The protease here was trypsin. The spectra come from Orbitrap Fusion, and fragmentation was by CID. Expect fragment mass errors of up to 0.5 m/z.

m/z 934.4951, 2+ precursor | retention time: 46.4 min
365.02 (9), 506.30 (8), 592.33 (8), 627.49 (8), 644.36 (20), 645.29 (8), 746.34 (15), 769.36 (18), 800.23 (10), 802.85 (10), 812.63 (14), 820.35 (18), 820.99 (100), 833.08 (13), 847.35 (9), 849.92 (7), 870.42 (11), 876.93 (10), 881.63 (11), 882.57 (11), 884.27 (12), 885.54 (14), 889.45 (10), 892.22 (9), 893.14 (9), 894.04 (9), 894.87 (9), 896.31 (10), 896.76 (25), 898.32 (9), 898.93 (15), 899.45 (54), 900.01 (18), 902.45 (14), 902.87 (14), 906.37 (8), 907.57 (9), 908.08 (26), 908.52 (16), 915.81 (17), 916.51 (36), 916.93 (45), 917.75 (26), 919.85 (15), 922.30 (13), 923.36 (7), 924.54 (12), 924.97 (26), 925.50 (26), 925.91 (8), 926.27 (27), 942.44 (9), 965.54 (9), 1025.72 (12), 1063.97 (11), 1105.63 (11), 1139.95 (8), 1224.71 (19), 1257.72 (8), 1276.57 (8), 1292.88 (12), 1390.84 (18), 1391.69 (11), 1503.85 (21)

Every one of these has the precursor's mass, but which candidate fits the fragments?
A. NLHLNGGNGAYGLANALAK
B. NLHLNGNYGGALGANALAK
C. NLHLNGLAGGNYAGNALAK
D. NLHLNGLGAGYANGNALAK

NLHLNGNYGGALGANALAK, labeled B. b and y ions matched to peaks: 9 for A, 13 for B, 10 for C and 7 for D.

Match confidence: near certain
Assignments:
- 820.99: y17++
- 1503.85: y16+
- 644.36: y7+
- 1224.71: b12+
- 1390.84: y15+
- 908.52: b8-H2O+
- 746.34: b7-NH3+
- 885.54: y10+
- 1105.63: y12+
- 1391.69: y15+ isotope
- 365.02: b3+
- 942.44: y11+
- 965.54: b9-H2O+
- 1276.57: y14+
- 592.33: b5+
- 627.49: y7-NH3+
- 645.29: y7+ isotope